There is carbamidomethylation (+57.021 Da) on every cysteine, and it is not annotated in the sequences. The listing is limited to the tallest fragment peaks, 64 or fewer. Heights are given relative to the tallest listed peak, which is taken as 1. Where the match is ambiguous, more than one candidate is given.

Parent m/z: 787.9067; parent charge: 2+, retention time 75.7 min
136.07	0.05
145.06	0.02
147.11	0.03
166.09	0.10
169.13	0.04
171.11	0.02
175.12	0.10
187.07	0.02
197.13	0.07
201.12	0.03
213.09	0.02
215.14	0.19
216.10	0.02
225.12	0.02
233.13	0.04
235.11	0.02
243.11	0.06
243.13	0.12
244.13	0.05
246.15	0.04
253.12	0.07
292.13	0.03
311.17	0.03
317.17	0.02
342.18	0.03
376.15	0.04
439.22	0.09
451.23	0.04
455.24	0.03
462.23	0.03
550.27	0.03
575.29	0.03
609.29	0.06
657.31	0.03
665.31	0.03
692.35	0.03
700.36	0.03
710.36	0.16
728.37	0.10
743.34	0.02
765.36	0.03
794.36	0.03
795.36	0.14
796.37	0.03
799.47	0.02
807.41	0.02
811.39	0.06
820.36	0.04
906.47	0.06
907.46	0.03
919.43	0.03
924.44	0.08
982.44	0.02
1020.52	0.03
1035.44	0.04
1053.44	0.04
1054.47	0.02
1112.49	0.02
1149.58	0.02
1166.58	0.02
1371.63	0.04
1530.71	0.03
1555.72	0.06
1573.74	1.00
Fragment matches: y1 +F = 166.09, y2 +S = 253.12, b2 +EL = 243.13, b6 = 728.37, b10 = 1166.58, y2-H2O = 235.11, y3-H2O = 292.13, b2-H2O = 225.12, b6-H2O = 710.36, b7-H2O = 807.41, b8-H2O = 906.47, b8-NH3 = 907.46, b9-H2O = 1020.52, b10-NH3 = 1149.58, b10-NH3²⁺ = 575.29, a2 = 215.14, internal VGS = 244.13, internal PVN = 311.17, internal VNQ = 342.18, internal PVNQ = 439.22
Leading candidate: ELIDKEPVNQVGSF (confidence 0.90)
Theoretical neutral mass: 1573.7988 Da
Explained intensity: 31%
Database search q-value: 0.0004
Neutral mass: 1573.799 Da
Cleavage: one end was not made by the enzyme

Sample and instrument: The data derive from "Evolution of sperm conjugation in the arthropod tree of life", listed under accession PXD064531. Conditions of this sample: organism: Cuerna striata; material: spermatostyles (pooled from several males); extract: SDS-PAGE gel slice, in-gel tryptic digest; fraction: gel slice 2. Digestion was done with trypsin. Instrument of acquisition: Orbitrap Fusion Lumos.